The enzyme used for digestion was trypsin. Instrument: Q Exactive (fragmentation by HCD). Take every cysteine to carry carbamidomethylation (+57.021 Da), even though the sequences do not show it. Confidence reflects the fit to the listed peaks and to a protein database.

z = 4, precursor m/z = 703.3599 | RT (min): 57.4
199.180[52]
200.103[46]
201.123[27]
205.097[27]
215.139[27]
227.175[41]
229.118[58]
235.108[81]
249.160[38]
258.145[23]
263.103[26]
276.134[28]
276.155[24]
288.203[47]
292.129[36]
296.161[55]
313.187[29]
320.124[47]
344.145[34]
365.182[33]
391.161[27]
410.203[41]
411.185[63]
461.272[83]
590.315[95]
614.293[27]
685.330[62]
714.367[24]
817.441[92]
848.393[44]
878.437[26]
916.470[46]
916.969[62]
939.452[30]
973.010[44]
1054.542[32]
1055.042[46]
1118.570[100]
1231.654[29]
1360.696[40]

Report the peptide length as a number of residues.
Its length is 25 residues.

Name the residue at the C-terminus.
Lysine, K.

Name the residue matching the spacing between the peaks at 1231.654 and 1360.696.
Delta = 129.042; match: glutamate (E) (residue mass 129.043).

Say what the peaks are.
276.16 y2; 461.27 y4; 590.32 y5; 817.44 y7; 1118.57 y10; 1231.65 y11; 1360.70 y12; 916.47 y16(2+); 973.01 y17(2+); 1054.54 y18(2+); 200.10 b2; 313.19 b3; 258.15 y2-H2O; 296.16 b3-NH3; 410.20 b4-H2O; 411.19 b4-NH3; 614.29 b6-H2O; 685.33 b7-H2O; 848.39 b8-H2O; 939.45 b17-NH3(2+); 201.12 internal IS; 205.10 internal FG; 229.12 internal LD; 235.11 internal AY; 263.10 internal DF; 276.13 internal FGA; 292.13 internal GAY; 320.12 internal DFG; 344.15 internal IDD; 391.16 internal DFGA; 916.97 y16(2+) isotope; 1055.04 y18(2+) isotope

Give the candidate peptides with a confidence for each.
QALDFGAYIDDLKEISDVNLEGKEK
Reliability: very high, 99%

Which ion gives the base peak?
The peak at m/z 1118.570 belongs to y10, i.e. the last 10 residues (SDVNLEGKEK), charge 1+.